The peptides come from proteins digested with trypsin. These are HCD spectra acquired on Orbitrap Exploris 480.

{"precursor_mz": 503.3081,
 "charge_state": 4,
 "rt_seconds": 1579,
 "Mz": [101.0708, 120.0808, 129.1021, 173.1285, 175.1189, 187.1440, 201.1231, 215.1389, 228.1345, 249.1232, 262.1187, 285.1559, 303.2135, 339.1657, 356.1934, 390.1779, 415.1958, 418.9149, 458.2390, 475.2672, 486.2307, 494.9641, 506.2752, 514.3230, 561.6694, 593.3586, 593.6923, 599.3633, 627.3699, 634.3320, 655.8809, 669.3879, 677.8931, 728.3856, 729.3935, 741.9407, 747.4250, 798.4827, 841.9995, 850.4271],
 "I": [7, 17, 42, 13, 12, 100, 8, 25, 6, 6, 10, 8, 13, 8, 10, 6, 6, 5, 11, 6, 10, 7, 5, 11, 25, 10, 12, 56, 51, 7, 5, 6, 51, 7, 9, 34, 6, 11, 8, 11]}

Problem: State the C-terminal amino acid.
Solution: R, that is, arginine.

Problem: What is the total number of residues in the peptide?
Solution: The peptide has 17 residues.

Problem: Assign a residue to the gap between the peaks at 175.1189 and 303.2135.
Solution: That is a gap of 128.0946, so it matches lysine (K) (residue mass 128.0950).

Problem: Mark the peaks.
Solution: 173.1285: internal LS-CO | 175.1189: y1 | 187.1440: a2 | 201.1231: internal LS | 215.1389: b2 | 303.2135: y2 | 494.9641: y12(3+) | 514.3230: y8(2+) | 561.6694: y14(3+) | 599.3633: y15(3+) | 627.3699: y10(2+) | 677.8931: y11(2+) | 741.9407: y12(2+) | 798.4827: y13(2+) | 841.9995: y14(2+)

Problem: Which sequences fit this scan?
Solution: TLLSLKTPEVIIRNEKR
Confidence: firm

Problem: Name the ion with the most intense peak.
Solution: m/z 187.1440 is a2: the first 2 residues (TL), charge 1+, minus CO.